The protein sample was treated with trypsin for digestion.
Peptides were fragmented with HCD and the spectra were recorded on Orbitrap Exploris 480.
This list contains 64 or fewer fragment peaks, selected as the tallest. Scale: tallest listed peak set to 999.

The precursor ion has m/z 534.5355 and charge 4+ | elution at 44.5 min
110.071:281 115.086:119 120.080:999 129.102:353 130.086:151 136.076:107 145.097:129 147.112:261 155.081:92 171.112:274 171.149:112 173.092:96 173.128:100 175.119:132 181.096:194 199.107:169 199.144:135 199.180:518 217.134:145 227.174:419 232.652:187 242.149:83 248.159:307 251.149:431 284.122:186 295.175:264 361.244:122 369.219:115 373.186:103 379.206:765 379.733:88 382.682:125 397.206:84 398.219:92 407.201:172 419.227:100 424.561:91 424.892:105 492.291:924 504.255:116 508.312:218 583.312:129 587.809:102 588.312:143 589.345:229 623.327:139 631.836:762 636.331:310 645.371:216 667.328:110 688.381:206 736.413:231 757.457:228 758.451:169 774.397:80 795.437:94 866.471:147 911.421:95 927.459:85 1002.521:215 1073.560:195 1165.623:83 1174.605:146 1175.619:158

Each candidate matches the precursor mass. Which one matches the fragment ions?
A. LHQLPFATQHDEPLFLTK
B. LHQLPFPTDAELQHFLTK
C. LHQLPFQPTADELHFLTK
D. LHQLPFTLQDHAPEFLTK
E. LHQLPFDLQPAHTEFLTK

Candidate C.

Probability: 99%
Peak labels: imm F = 120.080, b4 = 492.291, b3 = 379.206, b2 = 251.149, y1-H2O = 129.102, y11++ = 636.331, y2 = 248.159, imm H = 110.071, internal PT-CO = 171.112, b5++ = 295.175, y1 = 147.112, b6 = 736.413, b5 = 589.345, y4 = 508.312, y5 = 645.371, y8 = 1002.521, y9 = 1073.560, internal PT-H2O = 181.096, internal PT = 199.107, y6 = 758.451, y1-NH3 = 130.086, y10 = 1174.605, y10++ M+1 = 588.312, internal TA-CO = 145.097, y3 = 361.244, y11+++ M+1 = 424.892, internal PFQ = 373.186, y10++ = 587.809, internal TA = 173.092, internal TA-H2O = 155.081, internal LHF = 398.219, y11+++ = 424.561, y6++ = 379.733, internal QL = 242.149